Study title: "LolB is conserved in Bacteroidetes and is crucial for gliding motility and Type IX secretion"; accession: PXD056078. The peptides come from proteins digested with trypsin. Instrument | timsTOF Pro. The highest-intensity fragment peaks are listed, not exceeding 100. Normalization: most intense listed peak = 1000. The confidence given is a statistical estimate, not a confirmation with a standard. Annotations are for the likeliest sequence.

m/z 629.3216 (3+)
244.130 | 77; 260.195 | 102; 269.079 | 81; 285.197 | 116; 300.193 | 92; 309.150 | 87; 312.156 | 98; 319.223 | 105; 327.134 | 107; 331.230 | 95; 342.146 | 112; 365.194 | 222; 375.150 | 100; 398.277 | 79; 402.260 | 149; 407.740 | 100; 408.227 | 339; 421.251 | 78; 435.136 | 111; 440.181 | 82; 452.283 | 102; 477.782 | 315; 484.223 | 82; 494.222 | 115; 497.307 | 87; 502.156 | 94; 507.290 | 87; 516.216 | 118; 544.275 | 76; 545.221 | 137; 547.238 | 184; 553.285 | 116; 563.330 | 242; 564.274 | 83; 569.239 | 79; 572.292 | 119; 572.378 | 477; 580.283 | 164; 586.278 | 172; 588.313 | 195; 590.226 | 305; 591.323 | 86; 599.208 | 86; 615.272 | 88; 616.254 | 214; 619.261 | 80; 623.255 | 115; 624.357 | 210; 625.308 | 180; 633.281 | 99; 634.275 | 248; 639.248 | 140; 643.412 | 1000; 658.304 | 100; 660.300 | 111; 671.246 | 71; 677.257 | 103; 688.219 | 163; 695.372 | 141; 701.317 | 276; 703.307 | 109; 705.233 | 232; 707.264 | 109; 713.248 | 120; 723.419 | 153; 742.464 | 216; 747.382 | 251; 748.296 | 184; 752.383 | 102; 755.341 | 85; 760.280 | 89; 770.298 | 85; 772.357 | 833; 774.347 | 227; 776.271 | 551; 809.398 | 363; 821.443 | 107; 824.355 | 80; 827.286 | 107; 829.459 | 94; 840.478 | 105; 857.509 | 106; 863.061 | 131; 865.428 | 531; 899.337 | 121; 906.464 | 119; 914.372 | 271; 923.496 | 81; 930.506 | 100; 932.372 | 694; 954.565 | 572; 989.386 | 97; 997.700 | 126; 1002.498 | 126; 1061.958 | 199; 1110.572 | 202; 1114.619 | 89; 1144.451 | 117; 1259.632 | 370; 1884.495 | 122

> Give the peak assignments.
260.20 -> y2 +LK; 331.23 -> y3 +A; 572.38 -> y6 +GLA; 643.41 -> y7 +A; 857.51 -> y9 +DV; 954.57 -> y10 +P; 477.78 -> y10++; 865.43 -> y17++; 586.28 -> b6; 701.32 -> b7 +D; 772.36 -> b8 +A; 932.37 -> b9 +C[+57.0215]; 1144.45 -> b11 +PD; 840.48 -> y9-NH3; 914.37 -> b9-H2O; 312.16 -> int(PDV)

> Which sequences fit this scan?
GVADKDDAC[+57.0215]PDVAGLAALK
Est. probability: 99%

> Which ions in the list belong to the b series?
b6, b7, b8, b9 and b11.

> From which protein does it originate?
Thrombospondin type 3 repeat-containing protein (SAMN05444388_109118, A0A1M5S404), residues 279 to 297 (other genes whose proteins hold it: 1).

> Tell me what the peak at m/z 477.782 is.
Ion y10++ is the peak at m/z 477.782: the last 10 residues (PDVAGLAALK), charge 2+.